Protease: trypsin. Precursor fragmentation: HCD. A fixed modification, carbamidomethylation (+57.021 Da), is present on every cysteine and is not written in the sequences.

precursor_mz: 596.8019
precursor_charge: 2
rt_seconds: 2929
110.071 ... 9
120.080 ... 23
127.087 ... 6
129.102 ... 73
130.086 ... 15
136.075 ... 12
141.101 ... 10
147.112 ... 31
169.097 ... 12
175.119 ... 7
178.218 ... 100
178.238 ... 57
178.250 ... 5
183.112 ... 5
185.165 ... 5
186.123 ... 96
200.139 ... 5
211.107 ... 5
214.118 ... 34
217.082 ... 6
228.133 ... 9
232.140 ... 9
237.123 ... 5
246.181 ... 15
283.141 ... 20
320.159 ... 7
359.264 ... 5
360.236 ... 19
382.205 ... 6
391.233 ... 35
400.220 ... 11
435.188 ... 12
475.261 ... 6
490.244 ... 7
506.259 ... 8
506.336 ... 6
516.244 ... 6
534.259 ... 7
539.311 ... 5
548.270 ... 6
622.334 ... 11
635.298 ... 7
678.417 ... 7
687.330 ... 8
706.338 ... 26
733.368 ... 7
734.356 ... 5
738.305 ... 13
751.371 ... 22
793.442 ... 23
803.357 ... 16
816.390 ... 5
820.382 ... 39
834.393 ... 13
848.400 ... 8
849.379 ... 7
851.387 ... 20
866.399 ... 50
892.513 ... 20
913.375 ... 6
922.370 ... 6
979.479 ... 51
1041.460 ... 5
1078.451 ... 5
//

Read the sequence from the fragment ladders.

The precursor's neutral mass is 1191.589 Da, given m/z 596.8019 and charge 2+.

y ladder, read from the C-terminal end, beginning with water plus a proton (19.018):
y1 147.112: +128.094 = K
y3 360.236: +213.124 = perhaps G + R, or N + V (order unknown)
y4 475.261: +115.025 = D
y5 622.334: +147.073 = F
y6 751.371: +129.037 = E
y7 866.399: +115.028 = D
y8 979.479: +113.080 = L/I
Whole peptide (MH+) minus the last y ion: 213.12 = perhaps G + R, or N + V (order unknown)

Putting the steps together: (213.12 Da)LDEFD(213.124 Da)K. This is not a full sequence. Read L as L or I.

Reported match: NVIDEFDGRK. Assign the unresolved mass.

NV accounts for the 213.12 gap (calc. 213.111).
GR accounts for the 213.124 gap (calc. 213.123).
Total: 1191.588 Da calculated, 1191.589 Da from the precursor.

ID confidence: 99%
Peak labels:
m/z 147.112: y1
m/z 360.236: y3
m/z 475.261: y4
m/z 622.334: y5
m/z 751.371: y6
m/z 866.399: y7
m/z 979.479: y8
m/z 490.244: y8++
m/z 214.118: b2
m/z 129.102: y1-H2O
m/z 130.086: y1-NH3
m/z 733.368: y6-H2O
m/z 849.379: y7-NH3
m/z 186.123: a2
m/z 120.080: imm F